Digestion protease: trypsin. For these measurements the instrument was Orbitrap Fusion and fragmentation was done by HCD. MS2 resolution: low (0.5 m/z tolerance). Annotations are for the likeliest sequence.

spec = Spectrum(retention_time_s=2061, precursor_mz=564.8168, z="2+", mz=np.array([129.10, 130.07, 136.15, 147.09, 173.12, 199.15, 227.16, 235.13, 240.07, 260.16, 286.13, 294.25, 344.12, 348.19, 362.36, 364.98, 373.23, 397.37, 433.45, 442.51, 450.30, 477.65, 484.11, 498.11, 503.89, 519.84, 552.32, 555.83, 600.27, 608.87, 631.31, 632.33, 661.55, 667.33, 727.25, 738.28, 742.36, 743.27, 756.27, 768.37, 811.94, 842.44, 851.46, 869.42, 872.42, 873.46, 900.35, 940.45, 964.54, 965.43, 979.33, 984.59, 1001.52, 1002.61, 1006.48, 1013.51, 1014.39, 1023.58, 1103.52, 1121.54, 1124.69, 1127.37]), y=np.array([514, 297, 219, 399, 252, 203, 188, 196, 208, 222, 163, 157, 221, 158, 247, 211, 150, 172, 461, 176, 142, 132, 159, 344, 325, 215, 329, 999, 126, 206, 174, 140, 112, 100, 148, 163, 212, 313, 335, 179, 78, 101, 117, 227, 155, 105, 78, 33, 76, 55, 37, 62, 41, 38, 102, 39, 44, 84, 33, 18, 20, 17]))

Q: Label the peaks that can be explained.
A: 147.09 y1 +K, 260.16 y2 +L, 373.23 y3 +L, 631.31 y5 +EE, 872.42 y7 +LQ, 498.11 b4, 756.27 b6 +EE, 869.42 b7 +L, 129.10 y1-H2O, 742.36 y6-NH3, 240.07 b2-NH3, 738.28 b6-H2O, 851.46 b7-H2O, 964.54 b8-H2O, 555.83 p-H2O++, 873.46 y7 isotope

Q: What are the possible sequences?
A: QQLQEELLK (98%)

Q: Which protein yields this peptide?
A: Mitotic spindle assembly checkpoint protein MAD1 (mad1l1.L, A0A8J1LRU7), residues 368 to 376 (other genes whose proteins hold it: 1).

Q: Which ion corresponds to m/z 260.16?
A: That peak, m/z 260.16, is y2: the last 2 residues (LK), charge 1+.

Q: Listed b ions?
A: b4, b6 and b7.

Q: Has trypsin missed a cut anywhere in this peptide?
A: No.